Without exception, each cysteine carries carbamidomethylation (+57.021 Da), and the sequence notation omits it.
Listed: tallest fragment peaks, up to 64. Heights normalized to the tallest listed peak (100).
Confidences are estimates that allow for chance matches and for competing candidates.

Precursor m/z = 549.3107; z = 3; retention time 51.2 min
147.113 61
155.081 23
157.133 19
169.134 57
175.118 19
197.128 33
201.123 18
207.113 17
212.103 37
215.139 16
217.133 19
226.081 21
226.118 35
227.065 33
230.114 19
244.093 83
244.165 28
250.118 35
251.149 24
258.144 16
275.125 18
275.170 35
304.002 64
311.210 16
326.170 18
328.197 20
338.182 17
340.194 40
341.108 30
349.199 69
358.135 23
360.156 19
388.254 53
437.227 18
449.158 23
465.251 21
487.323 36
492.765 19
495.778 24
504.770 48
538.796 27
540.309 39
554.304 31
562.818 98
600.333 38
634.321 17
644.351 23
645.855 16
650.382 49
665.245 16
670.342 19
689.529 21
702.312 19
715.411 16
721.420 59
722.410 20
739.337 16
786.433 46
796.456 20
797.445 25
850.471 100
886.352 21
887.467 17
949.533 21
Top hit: LKQTEPVEAYVIQK
How sure: 0.99
Could also be: none
Modified residues: none; Chemical formula: C75H124N18O23; Calculated monoisotopic mass: 1644.9087 Da; Intensity explained: 32%; Bonds covered: 9 of 13; From protein: Microtubule associated protein 1B (MAP1B, A0A3Q1MTY6); Protein's organism: Bos taurus; Neutral mass: 1644.910 Da; Residues the ladder does not order: L1-E5
Peak assignments:
- y1+ +K, 147.113
- y2+ +Q, 275.170
- y3+ +I, 388.254
- y4+ +V, 487.323
- y4++, 244.165
- y5+ +Y, 650.382
- y6+ +A, 721.420
- y7+ +E, 850.471
- y8+ +V, 949.533
- b5+, 600.333
- b6++ +P, 349.199
- b7+ +V, 796.456
- y2-NH3+, 258.144
- b6-H2O++, 340.194
- int. EPV, 326.170

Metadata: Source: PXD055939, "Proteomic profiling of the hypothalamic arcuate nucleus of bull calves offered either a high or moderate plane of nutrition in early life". Source organism: Bos taurus. The sample: material: hypothalamic arcuate nucleus. Digestion enzyme: trypsin. Recorded with HCD fragmentation (instrument: Q Exactive HF).